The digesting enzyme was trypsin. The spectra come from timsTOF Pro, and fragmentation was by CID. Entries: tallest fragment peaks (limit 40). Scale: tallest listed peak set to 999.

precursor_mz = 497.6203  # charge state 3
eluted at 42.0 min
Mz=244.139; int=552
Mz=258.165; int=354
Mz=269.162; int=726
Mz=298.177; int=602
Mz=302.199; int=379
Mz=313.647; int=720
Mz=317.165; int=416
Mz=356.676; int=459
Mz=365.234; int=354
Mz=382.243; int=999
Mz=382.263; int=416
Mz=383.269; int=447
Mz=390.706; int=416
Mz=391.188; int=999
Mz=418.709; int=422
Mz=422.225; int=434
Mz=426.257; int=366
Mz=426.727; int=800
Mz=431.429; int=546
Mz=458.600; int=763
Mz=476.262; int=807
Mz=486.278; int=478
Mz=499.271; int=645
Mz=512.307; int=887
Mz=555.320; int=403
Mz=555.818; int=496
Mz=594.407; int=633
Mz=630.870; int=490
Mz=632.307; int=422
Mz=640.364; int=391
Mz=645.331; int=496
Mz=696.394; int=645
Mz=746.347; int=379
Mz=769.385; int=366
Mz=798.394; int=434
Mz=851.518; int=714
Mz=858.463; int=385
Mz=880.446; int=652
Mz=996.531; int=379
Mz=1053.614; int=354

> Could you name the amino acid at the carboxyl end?
Leucine or isoleucine (L/I).

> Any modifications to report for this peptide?
No, none.

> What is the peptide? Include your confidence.
VHKFQGEAVLLHL, high

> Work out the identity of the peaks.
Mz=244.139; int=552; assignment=?
Mz=258.165; int=354; assignment=?
Mz=269.162; int=726; assignment=y2
Mz=298.177; int=602; assignment=?
Mz=302.199; int=379; assignment=?
Mz=313.647; int=720; assignment=?
Mz=317.165; int=416; assignment=?
Mz=356.676; int=459; assignment=?
Mz=365.234; int=354; assignment=b3
Mz=382.243; int=999; assignment=y3
Mz=382.263; int=416; assignment=?
Mz=383.269; int=447; assignment=?
Mz=390.706; int=416; assignment=?
Mz=391.188; int=999; assignment=?
Mz=418.709; int=422; assignment=?
Mz=422.225; int=434; assignment=?
Mz=426.257; int=366; assignment=y8^2
Mz=426.727; int=800; assignment=?
Mz=431.429; int=546; assignment=?
Mz=458.600; int=763; assignment=?
Mz=476.262; int=807; assignment=?
Mz=486.278; int=478; assignment=?
Mz=499.271; int=645; assignment=?
Mz=512.307; int=887; assignment=b4
Mz=555.320; int=403; assignment=b10^2
Mz=555.818; int=496; assignment=b10^2 M+1
Mz=594.407; int=633; assignment=y5
Mz=630.870; int=490; assignment=?
Mz=632.307; int=422; assignment=?
Mz=640.364; int=391; assignment=b5
Mz=645.331; int=496; assignment=?
Mz=696.394; int=645; assignment=y12^2
Mz=746.347; int=379; assignment=?
Mz=769.385; int=366; assignment=?
Mz=798.394; int=434; assignment=?
Mz=851.518; int=714; assignment=y8
Mz=858.463; int=385; assignment=?
Mz=880.446; int=652; assignment=b8-17
Mz=996.531; int=379; assignment=b9
Mz=1053.614; int=354; assignment=?

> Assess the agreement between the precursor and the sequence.
The computed m/z is 497.6208; the error is therefore -1.0 ppm.

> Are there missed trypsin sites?
missed=1; after K3.